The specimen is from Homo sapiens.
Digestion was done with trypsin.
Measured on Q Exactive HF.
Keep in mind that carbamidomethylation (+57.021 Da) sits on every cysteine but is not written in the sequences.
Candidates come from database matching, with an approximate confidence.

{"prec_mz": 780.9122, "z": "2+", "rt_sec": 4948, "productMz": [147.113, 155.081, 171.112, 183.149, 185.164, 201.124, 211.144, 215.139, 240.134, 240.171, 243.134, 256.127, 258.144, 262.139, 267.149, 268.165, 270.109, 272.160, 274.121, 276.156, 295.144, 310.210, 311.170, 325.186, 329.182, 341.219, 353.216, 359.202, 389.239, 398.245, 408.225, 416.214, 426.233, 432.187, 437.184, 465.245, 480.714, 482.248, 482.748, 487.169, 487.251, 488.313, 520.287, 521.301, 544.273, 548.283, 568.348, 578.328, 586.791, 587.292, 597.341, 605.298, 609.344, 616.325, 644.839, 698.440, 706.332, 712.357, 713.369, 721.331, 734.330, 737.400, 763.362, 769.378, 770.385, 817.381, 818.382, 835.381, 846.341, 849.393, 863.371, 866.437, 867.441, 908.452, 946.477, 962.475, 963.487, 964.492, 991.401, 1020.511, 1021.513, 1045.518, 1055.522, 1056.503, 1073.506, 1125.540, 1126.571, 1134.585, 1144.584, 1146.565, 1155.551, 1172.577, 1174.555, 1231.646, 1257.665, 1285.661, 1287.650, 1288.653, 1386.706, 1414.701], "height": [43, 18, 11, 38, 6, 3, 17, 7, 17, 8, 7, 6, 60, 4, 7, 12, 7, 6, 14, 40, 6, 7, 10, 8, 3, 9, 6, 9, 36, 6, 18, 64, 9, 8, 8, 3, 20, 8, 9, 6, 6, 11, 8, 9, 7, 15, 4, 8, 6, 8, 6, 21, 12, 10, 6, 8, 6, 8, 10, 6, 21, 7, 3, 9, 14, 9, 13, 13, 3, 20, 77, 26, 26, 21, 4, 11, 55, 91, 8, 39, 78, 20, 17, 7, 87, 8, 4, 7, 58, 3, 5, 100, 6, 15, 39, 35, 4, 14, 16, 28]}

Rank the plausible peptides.
RYGPMEEPLVIEK - 0.99

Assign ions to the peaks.
147.113 is y1 | 276.156 is y2 | 389.239 is y3 | 488.313 is y4 | 698.440 is y6 | 734.330 is b6 | 863.371 is b7 | 432.187 is b7(2+) | 480.714 is b8(2+) | 1073.506 is b9 | 1172.577 is b10 | 586.791 is b10(2+) | 1285.661 is b11 | 1414.701 is b12 | 258.144 is y2-H2O | 1386.706 is y12-H2O | 846.341 is b7-NH3 | 1155.551 is b10-NH3 | 706.332 is a6 | 835.381 is a7 | 1045.518 is a9 | 1144.584 is a10 | 1257.665 is a11 | 310.210 is PLV internal | 587.292 is b10(2+) isotope

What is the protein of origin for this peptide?
Phospholipid hydroperoxide glutathione peroxidase GPX4 (GPX4, P36969), residues 179 to 191.

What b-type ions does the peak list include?
b6, b7, b8, b9, b10, b11 and b12.

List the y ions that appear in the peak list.
y1, y2, y3, y4 and y6.